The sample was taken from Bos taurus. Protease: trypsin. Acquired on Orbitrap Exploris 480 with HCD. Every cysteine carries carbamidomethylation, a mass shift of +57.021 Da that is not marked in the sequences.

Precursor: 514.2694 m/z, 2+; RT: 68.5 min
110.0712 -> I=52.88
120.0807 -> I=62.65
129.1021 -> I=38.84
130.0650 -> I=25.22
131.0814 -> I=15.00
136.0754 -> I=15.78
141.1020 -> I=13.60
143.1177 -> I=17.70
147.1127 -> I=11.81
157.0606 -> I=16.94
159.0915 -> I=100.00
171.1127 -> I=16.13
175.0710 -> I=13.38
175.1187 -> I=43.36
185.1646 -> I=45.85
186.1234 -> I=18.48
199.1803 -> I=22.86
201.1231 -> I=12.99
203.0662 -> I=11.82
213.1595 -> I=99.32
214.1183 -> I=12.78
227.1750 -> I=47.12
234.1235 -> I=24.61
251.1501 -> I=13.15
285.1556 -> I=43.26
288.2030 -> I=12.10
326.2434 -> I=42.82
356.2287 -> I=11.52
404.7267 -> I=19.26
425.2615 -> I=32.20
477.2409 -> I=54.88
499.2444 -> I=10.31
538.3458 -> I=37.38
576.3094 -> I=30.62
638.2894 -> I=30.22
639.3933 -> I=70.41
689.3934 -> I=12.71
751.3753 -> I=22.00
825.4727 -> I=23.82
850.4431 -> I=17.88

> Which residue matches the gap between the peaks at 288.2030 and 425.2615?
The residue mass of histidine (H) is 137.0589, which matches the gap of 137.0585.

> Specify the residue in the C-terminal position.
It is arginine (R).

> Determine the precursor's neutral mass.
Subtract 1.00728 from the m/z and multiply the result by 2: 1026.524 Da.

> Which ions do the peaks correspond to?
y1+ at 175.1187, y2+ at 288.2030, y3+ at 425.2615, y4+ at 538.3458, y5+ at 639.3933, y6+ at 825.4727, b2+ at 203.0662, y6-NH3++ at 404.7267, a2+ at 175.0710, immonium H at 110.0712, immonium W at 159.0915

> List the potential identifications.
  SDWTIHLR, 99%